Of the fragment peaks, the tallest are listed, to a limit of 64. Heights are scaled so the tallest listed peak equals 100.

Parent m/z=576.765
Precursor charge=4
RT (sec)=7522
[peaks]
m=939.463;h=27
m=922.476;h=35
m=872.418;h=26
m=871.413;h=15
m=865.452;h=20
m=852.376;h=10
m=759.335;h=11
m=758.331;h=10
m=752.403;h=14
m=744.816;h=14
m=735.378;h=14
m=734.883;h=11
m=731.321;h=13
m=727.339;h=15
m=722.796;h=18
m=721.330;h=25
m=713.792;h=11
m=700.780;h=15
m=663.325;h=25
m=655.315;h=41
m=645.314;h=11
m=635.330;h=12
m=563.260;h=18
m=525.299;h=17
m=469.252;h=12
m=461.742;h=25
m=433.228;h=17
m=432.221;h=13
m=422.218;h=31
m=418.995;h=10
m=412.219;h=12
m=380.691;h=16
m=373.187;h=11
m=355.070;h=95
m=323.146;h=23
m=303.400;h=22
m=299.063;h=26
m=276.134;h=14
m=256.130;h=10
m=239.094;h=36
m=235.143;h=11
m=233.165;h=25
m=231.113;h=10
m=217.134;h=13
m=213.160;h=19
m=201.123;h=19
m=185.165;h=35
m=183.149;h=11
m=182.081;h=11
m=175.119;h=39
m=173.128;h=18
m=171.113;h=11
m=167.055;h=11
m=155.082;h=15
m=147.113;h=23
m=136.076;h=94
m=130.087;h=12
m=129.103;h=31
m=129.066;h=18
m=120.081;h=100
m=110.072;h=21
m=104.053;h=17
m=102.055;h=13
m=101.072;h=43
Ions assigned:
y(1): 175.119
y(3): 432.221
y(4): 563.260
y(6): 721.330
y(7): 852.376
y(13)^2: 744.816
b(6): 525.299
a(2): 183.149
imm Q: 101.072
imm E: 102.055
imm M: 104.053
imm Y: 136.076
Proposed peptide: IPSAVGYQPTLATDMGTMQER, carrying a potassium ion in place of a proton (+37.956 Da) at an undetermined site, probability 40%; or something unlisted, probability 60%

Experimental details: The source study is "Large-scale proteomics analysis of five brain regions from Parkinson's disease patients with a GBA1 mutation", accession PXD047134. Sample species: Homo sapiens. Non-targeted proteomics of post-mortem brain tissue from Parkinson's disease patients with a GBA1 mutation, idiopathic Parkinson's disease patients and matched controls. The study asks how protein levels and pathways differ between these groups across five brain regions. Conditions of this sample: material: brain tissue; clinical group: idiopathic Parkinson's disease. Digested with trypsin. Acquisition details: instrument Q Exactive HF, fragmentation HCD.